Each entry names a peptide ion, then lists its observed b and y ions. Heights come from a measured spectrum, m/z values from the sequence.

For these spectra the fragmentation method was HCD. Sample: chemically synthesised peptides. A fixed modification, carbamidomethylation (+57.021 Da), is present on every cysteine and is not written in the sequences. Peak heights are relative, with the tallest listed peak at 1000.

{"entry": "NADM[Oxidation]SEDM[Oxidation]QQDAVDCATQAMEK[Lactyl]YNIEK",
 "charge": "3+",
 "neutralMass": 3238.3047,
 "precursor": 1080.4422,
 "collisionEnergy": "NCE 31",
 "peakList": {"147.11": [511, "y(1)"], "186.09": [173, "b(2)"], "276.16": [549, "y(2)"], "389.24": [158, "y(3)"], "448.15": [200, "b(4)"], "498.26": [195, "y(7)^2"], "503.28": [683, "y(4)"], "599.29": [108, "y(9)^2"], "664.22": [154, "b(6)"], "666.35": [178, "y(5)"], "713.85": [34, "y(11)^2"], "749.37": [49, "y(12)^2"], "866.46": [263, "y(6)"], "926.29": [153, "b(8)"], "995.50": [355, "y(7)"], "1054.35": [100, "b(9)"], "1126.54": [1000, "y(8)"], "1182.40": [28, "b(10)"], "1197.58": [406, "y(9)"], "1297.43": [39, "b(11)"], "1325.64": [102, "y(10)"], "1368.47": [140, "b(12)"], "1426.69": [113, "y(11)"], "1467.54": [64, "b(13)"], "1497.73": [61, "y(12)"], "1582.56": [73, "b(14)"]}}

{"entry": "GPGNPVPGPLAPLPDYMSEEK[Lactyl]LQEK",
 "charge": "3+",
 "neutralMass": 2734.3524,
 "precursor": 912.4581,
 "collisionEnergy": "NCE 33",
 "peakList": {"147.11": [197, "y(1)"], "155.08": [69, "b(2)"], "212.10": [39, "b(3)"], "259.15": [28, "y(4)^2"], "276.16": [173, "y(2)"], "326.15": [259, "b(4)"], "404.21": [216, "y(3)"], "423.20": [46, "b(5)"], "517.30": [393, "y(4)"], "522.27": [420, "b(6)"], "619.32": [43, "b(7)"], "676.34": [316, "b(8)"], "717.41": [281, "y(5)"], "784.86": [249, "y(12)^2"], "841.40": [31, "y(13)^2"], "846.46": [306, "y(6)"], "886.48": [235, "b(10)"], "889.93": [34, "y(14)^2"], "957.52": [1000, "b(11)"], "975.50": [250, "y(7)"], "1054.57": [29, "b(12)"], "1062.53": [951, "y(8)"], "1107.55": [34, "y(19)^2"], "1167.65": [741, "b(13)"], "1193.57": [455, "y(9)"], "1356.64": [249, "y(10)"], "1379.73": [218, "b(15)"], "1471.66": [163, "y(11)"], "1542.80": [61, "b(16)"], "1568.71": [554, "y(12)"], "1681.80": [27, "y(13)"], "1778.85": [70, "y(14)"]}}

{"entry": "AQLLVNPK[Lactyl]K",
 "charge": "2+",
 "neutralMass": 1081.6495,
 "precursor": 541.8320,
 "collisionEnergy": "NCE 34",
 "peakList": {"147.11": [342, "y(1)"], "200.10": [984, "b(2)"], "313.19": [365, "b(3)"], "347.23": [137, "y(2)"], "426.27": [83, "b(4)"], "444.28": [1000, "y(3)"], "558.32": [328, "y(4)"], "657.39": [311, "y(5)"], "770.48": [412, "y(6)"], "883.56": [506, "y(7)"]}}

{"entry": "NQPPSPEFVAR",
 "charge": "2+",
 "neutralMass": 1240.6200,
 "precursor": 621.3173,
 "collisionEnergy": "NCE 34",
 "peakList": {"175.12": [158, "y(1)"], "243.11": [243, "b(2)"], "246.16": [20, "y(2)"], "340.16": [36, "b(3)"], "359.70": [129, "y(6)^2"], "451.74": [148, "y(8)^2"], "492.29": [55, "y(4)"], "500.27": [1000, "y(9)^2"], "718.39": [286, "y(6)"], "805.42": [155, "y(7)"], "902.47": [557, "y(8)"], "999.53": [974, "y(9)"]}}

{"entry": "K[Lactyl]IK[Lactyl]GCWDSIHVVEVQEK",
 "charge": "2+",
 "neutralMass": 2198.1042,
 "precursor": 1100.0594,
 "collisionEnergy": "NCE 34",
 "peakList": {"147.11": [369, "y(1)"], "276.16": [272, "y(2)"], "314.21": [696, "b(2)"], "404.21": [459, "y(3)"], "503.28": [469, "y(4)"], "514.32": [1000, "b(3)"], "571.34": [140, "b(4)"], "584.32": [107, "y(10)^2"], "632.33": [776, "y(5)"], "731.39": [837, "y(6)"], "814.89": [114, "y(13)^2"], "830.46": [497, "y(7)"], "843.40": [142, "y(14)^2"], "967.52": [960, "y(8)"], "1080.60": [110, "y(9)"], "1167.64": [470, "y(10)"], "1282.66": [329, "y(11)"], "1468.74": [449, "y(12)"], "1685.80": [233, "y(14)"]}}

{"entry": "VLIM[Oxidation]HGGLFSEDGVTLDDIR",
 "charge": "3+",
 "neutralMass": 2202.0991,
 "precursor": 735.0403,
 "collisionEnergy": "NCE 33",
 "peakList": {"175.12": [175, "y(1)"], "213.16": [125, "b(2)"], "288.20": [817, "y(2)"], "326.24": [23, "b(3)"], "366.70": [20, "y(6)^2"], "403.23": [157, "y(3)"], "518.26": [246, "y(4)"], "536.29": [30, "b(10)^2"], "631.34": [276, "y(5)"], "658.32": [23, "b(12)^2"], "667.36": [17, "b(6)"], "686.83": [16, "b(13)^2"], "724.38": [74, "b(7)"], "732.39": [1000, "y(6)"], "831.46": [115, "y(7)"], "837.47": [246, "b(8)"], "865.92": [15, "y(16)^2"], "888.48": [322, "y(8)"], "984.53": [177, "b(9)"], "1003.51": [276, "y(9)"], "1071.57": [69, "b(10)"], "1132.55": [65, "y(10)"], "1200.61": [29, "b(11)"], "1219.58": [108, "y(11)"], "1315.64": [18, "b(12)"], "1366.65": [25, "y(12)"], "1372.66": [107, "b(13)"]}}

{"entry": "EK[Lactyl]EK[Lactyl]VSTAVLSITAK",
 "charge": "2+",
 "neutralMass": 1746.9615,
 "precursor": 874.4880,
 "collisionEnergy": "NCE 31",
 "peakList": {"147.11": [299, "y(1)"], "218.15": [105, "y(2)"], "319.20": [258, "y(3)"], "330.17": [490, "b(2)"], "432.28": [66, "y(4)"], "459.21": [199, "b(3)"], "519.31": [299, "y(5)"], "632.40": [158, "y(6)"], "645.39": [57, "y(12)^2"], "659.32": [71, "b(4)"], "731.47": [59, "y(7)"], "758.39": [63, "b(5)"], "802.50": [141, "y(8)"], "903.55": [104, "y(9)"], "990.58": [1000, "y(10)"], "1017.51": [29, "b(8)"], "1089.65": [561, "y(11)"], "1116.58": [22, "b(9)"], "1229.66": [11, "b(10)"], "1289.77": [397, "y(12)"], "1418.81": [135, "y(13)"]}}

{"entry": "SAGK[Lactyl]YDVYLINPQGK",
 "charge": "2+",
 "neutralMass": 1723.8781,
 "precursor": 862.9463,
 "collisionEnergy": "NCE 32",
 "peakList": {"147.11": [115, "y(1)"], "159.08": [367, "b(2)"], "204.13": [174, "y(2)"], "216.10": [82, "b(3)"], "332.19": [37, "y(3)"], "397.19": [18, "b(7)^2"], "416.21": [326, "b(4)"], "429.25": [1000, "y(4)"], "543.29": [633, "y(5)"], "579.28": [53, "b(5)"], "656.37": [210, "y(6)"], "694.30": [64, "b(6)"], "697.35": [33, "b(12)^2"], "769.46": [189, "y(7)"], "793.37": [96, "b(7)"], "932.52": [443, "y(8)"], "956.44": [38, "b(8)"], "1031.59": [112, "y(9)"], "1069.52": [24, "b(9)"], "1146.62": [212, "y(10)"], "1182.60": [5, "b(10)"], "1309.68": [276, "y(11)"], "1509.79": [18, "y(12)"]}}

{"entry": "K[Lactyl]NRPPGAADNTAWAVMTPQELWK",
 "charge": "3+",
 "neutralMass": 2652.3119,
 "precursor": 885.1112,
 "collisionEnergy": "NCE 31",
 "peakList": {"147.11": [937, "y(1)"], "315.17": [279, "b(2)"], "333.19": [188, "b(5)^2"], "333.19": [188, "y(2)"], "432.74": [49, "b(8)^2"], "471.27": [218, "b(3)"], "547.27": [176, "b(10)^2"], "575.32": [130, "y(4)"], "597.80": [147, "b(11)^2"], "633.32": [151, "b(12)^2"], "703.38": [22, "y(5)"], "726.35": [568, "b(13)^2"], "761.87": [676, "b(14)^2"], "793.43": [38, "b(7)"], "800.43": [1000, "y(6)"], "811.41": [382, "b(15)^2"], "864.47": [140, "b(8)"], "901.48": [524, "y(7)"], "927.45": [169, "b(17)^2"], "966.47": [15, "y(17)^2"], "979.50": [726, "b(9)"], "1032.52": [795, "y(8)"], "1093.54": [47, "b(10)"], "1131.59": [473, "y(9)"], "1161.07": [72, "b(21)^2"], "1170.08": [67, "y(21)^2"], "1194.59": [78, "b(11)"], "1202.62": [305, "y(10)"], "1227.11": [42, "y(22)^2"], "1265.62": [469, "b(12)"], "1388.70": [74, "y(11)"], "1451.70": [19, "b(13)"], "1459.74": [163, "y(12)"]}}

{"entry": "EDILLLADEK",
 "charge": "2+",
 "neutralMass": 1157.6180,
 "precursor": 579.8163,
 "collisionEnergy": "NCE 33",
 "peakList": {"147.11": [150, "y(1)"], "245.08": [725, "b(2)"], "276.16": [392, "y(2)"], "358.16": [354, "b(3)"], "391.18": [272, "y(3)"], "462.22": [557, "y(4)"], "471.24": [105, "b(4)"], "575.30": [953, "y(5)"], "584.33": [39, "b(5)"], "688.39": [1000, "y(6)"], "801.47": [648, "y(7)"], "914.56": [198, "y(8)"], "1029.58": [44, "y(9)"]}}